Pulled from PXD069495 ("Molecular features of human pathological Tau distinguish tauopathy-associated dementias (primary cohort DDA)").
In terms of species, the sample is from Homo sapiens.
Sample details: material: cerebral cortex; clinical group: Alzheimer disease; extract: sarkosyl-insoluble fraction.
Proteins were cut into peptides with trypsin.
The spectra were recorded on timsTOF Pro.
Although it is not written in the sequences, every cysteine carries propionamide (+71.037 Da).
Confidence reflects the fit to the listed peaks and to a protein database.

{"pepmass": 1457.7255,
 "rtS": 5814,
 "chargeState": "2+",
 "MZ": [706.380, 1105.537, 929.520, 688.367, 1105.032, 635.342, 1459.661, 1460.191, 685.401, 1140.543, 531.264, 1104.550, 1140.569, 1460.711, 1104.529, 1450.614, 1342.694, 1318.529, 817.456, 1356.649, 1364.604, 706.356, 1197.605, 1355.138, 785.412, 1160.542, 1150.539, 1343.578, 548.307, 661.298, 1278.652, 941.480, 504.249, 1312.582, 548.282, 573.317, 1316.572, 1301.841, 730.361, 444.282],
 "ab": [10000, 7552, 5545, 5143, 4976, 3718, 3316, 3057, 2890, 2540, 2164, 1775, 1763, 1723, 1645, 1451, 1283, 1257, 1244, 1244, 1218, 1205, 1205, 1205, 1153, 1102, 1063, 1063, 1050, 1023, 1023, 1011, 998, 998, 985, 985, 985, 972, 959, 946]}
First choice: unassigned